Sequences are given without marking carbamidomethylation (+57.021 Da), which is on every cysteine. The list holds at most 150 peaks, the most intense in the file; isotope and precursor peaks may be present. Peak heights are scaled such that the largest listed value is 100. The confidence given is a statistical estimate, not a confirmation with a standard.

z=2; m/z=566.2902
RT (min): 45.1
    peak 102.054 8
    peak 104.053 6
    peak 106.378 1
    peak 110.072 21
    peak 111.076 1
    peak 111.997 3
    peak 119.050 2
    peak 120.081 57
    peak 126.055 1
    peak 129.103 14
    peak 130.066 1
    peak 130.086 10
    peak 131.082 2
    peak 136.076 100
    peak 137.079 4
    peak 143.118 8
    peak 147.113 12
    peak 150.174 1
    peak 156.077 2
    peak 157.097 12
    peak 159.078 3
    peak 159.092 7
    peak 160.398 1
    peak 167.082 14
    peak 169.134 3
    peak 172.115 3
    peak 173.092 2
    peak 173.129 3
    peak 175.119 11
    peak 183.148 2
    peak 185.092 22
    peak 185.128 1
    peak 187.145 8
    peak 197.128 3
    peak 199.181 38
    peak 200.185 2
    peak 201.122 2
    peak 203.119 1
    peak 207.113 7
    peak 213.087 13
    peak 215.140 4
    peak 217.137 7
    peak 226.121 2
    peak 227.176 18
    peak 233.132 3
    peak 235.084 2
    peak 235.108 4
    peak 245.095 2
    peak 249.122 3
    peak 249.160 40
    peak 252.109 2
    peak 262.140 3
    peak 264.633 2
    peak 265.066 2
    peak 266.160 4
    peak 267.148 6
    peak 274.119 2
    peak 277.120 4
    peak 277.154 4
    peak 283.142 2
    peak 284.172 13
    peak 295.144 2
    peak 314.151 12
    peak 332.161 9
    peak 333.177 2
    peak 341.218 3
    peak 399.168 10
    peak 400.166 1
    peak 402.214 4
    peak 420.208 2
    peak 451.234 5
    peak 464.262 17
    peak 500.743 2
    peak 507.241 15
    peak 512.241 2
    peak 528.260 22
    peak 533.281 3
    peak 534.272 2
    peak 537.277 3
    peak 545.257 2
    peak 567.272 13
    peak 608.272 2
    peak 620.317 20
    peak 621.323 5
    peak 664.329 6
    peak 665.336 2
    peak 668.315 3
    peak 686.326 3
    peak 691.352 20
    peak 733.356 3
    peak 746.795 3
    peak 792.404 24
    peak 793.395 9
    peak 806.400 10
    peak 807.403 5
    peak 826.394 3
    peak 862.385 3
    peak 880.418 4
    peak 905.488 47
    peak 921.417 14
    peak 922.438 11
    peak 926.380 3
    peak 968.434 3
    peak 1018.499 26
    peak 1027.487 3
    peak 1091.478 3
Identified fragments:
* 147.113 = y1
* 262.140 = y2
* 333.177 = y3
* 420.208 = y4
* 507.241 = y5
* 620.317 = y6
* 806.400 = y7
* 921.417 = y8
* 1018.499 = y9
* 512.241 = b4
* 129.103 = y1-H2O
* 130.086 = y1-NH3
* 500.743 = y9-H2O++
* 183.148 = a2
* 159.092 = immonium W
* 621.323 = y6 isotope
* 807.403 = y7 isotope
Interpretation: IPDWISSADK
Chance of being right: 0.90
Chemical formula: C51H78N12O17
Theoretical neutral mass: 1130.5608 Da
Share of listed intensity explained: 17%
Cleavages seen: 9 of 9
Protein match: Polysaccharide deacetylase (TPE_0306, S5ZJS2)
Precursor neutral mass: 1130.566 Da

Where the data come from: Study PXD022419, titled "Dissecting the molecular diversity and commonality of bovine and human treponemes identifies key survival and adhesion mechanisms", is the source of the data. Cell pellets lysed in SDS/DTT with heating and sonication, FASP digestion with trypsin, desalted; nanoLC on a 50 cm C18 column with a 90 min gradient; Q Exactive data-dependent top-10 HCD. Recorded for this sample: organism: Treponema pedis; material: cell pellet. The proteins were cleaved with trypsin. For these measurements the instrument was Q Exactive.